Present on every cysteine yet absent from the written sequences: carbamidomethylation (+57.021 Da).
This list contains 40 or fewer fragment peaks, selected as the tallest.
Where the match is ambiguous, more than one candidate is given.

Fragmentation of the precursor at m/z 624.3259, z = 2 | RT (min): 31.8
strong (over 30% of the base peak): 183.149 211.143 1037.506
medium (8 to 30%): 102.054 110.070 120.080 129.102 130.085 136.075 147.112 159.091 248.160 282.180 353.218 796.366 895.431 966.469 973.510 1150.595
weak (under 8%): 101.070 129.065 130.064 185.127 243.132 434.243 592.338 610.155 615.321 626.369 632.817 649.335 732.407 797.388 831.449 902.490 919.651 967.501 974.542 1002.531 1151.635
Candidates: {"PIAAVM(ox)NTWTK": "99%"}
Mods: oxidation on M6; Formula: C56H90N14O16S; Calculated monoisotopic mass: 1246.6380 Da; Matched intensity: 73%; Protein match: Puromycin-sensitive aminopeptidase (NPEPPS, P55786); Protein positions: 489-499; Organism: Homo sapiens; Precursor neutral mass: 1246.637 Da; Order taken from the database: N7-T8
Ions assigned: 129.102 is y1-H2O; 130.085 is y1-NH3; 147.112 is y1; 159.091 is imm W; 183.149 is a2; 185.127 is int IA; 211.143 is b2; 248.160 is y2; 282.180 is b3; 353.218 is b4; 434.243 is y3; 615.321 is prec-H2O++; 649.335 is y5; 796.366 is y6; 797.388 is b8-NH3; 895.431 is y7; 966.469 is y8; 973.510 is y9-CH4SO; 1037.506 is y9; 1150.595 is y10

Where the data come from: Species sampled: Homo sapiens. Protease for the digest: trypsin. Fragmentation technique: HCD.